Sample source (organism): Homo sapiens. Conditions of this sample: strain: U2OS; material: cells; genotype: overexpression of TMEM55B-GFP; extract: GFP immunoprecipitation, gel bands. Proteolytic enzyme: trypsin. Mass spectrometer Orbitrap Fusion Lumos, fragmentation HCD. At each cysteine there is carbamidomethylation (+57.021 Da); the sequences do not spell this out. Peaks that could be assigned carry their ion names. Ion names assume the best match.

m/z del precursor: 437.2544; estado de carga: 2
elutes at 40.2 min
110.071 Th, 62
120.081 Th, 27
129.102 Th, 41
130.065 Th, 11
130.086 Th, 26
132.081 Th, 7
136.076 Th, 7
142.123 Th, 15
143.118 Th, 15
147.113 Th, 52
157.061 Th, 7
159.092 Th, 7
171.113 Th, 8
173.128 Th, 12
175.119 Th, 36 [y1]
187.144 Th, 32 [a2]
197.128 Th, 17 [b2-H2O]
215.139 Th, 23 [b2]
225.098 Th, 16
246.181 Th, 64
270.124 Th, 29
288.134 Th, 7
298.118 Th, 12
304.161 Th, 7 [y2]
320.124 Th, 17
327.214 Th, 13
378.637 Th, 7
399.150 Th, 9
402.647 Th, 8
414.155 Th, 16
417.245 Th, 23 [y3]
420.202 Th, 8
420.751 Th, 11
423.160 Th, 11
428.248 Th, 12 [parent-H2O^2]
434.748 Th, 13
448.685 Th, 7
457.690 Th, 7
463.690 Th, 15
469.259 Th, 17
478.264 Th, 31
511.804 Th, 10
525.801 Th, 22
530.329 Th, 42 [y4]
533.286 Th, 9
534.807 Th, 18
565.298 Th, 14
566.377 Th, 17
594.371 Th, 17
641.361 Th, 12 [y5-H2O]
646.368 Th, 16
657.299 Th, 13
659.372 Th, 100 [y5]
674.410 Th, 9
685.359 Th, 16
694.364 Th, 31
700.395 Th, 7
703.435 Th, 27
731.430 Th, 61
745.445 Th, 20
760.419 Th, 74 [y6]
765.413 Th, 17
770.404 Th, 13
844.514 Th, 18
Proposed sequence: LTELLER
Est. probability: 98%
Next best: none close
Cleavages seen: 6 of 6
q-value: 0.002